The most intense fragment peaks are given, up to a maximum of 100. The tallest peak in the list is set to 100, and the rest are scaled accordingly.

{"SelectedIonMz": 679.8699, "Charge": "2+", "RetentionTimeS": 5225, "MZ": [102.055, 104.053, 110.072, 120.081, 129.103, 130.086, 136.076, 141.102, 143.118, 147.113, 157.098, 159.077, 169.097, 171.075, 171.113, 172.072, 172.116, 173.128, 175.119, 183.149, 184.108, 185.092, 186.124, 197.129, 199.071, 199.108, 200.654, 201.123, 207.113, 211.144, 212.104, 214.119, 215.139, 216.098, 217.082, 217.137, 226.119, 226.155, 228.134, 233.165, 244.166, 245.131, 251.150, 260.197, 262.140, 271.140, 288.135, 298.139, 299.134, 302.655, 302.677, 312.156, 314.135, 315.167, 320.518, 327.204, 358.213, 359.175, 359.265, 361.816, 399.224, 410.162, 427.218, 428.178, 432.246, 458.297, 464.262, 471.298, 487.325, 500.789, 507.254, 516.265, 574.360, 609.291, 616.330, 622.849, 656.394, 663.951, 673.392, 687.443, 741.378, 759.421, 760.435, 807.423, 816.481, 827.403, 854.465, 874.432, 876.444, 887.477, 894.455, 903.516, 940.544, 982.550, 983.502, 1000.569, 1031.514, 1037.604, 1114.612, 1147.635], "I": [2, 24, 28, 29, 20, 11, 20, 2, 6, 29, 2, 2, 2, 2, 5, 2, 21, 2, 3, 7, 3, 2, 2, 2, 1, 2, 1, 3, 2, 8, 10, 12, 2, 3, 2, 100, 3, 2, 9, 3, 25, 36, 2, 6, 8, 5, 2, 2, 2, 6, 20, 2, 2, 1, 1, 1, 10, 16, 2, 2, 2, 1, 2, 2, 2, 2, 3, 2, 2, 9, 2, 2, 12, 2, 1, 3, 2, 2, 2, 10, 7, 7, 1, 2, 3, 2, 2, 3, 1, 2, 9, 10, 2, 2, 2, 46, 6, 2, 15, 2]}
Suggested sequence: MINPSEISQVLK
Match probability: 99%
Modified residues: none | Cleavages seen: 10 of 11 | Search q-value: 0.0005 | Precursor neutral mass: 1357.725 Da | Residues whose order the peaks leave open: M1-I2
Annotation:
147.11 y1
260.20 y2
359.27 y3
487.33 y4
574.36 y5
687.44 y6
816.48 y7
903.52 y8
1000.57 y9
500.79 y9^2
1114.61 y10
245.13 b2
359.18 b3
129.10 y1-18
130.09 y1-17
982.55 y9-18
217.14 a2
157.10 int PS-28
173.13 int IS-28
184.11 int NP-28
185.09 int PS
199.07 int SE-18
201.12 int IS
212.10 int NP
216.10 int SQ
217.08 int SE
228.13 int IN
299.13 int NPS
314.14 int PSE
315.17 int SQV
427.22 int PSEI
428.18 int NPSE
102.06 E immonium
104.05 M immonium

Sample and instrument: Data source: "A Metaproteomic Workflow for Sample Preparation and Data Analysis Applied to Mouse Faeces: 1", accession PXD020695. Sample conditions: organism: mouse gut metagenome; material: faeces. Proteolysis was carried out with trypsin. The fragmentation method was HCD, and the measurements were made on Q Exactive HF.